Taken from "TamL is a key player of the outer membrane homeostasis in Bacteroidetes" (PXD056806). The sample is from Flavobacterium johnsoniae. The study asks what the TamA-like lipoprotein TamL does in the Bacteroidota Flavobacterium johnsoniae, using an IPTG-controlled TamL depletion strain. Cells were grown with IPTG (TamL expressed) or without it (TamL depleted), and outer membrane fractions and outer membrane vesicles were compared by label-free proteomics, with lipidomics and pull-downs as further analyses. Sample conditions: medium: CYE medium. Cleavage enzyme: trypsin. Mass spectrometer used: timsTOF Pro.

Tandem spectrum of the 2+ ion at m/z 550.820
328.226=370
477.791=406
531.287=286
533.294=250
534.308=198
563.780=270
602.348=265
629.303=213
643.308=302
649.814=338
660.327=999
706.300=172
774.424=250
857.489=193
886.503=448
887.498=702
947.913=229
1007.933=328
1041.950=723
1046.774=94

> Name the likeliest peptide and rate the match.
- TILIEIQDR	0.99

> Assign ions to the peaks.
mz,ion
531.287,y4
660.327,y5
886.503,y7
328.226,b3
643.308,y5-NH3